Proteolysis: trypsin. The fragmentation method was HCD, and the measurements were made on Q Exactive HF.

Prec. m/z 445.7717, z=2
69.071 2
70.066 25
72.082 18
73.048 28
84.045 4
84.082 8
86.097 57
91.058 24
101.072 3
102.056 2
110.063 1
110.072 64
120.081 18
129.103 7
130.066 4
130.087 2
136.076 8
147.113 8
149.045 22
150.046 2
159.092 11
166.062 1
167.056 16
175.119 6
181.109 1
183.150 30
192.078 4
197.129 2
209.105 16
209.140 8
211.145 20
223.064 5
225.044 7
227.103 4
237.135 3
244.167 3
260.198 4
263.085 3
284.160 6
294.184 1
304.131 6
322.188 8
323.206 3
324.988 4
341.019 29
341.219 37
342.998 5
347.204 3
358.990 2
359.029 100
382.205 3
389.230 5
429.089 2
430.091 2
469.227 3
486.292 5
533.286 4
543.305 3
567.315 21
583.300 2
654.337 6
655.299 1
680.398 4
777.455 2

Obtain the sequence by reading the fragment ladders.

With m/z 445.7717 and charge 2+, the precursor has a neutral mass of 889.529 Da.

In the y series, reading runs from the C-terminus and begins at water plus a proton (19.018):
y1 147.113: +128.095 = K
y2 244.167: +97.054 = P
y3 341.219: +97.052 = P
y5 567.315: +226.096 = a gap (could be E + P, in either order)
y6 680.398: +113.083 = L/I
y7 777.455: +97.057 = P
Delta (MH+ - last y): 113.08 = L/I

Combined: LPL(226.096 Da)PPK. These steps give only the mass of each gap. Each L may be isoleucine.

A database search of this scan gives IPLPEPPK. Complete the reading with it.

PE accounts for the 226.096 gap (calc. 226.095).
Calculated mass 889.527 Da; observed 889.529 Da.

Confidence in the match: very strong, 99%
Peaks accounted for: y1+ (147.113), y2+ (244.167), y3+ (341.219), y5+ (567.315), y5++ (284.160), y6+ (680.398), y7+ (777.455), y7++ (389.230), b2+ (211.145), y1-H2O+ (129.103), y1-NH3+ (130.087), y3-H2O+ (323.206), a2+ (183.150), immonium P (70.066), immonium E-H2O (84.045), immonium K-NH3 (84.082), immonium L/I (86.097), immonium E (102.056)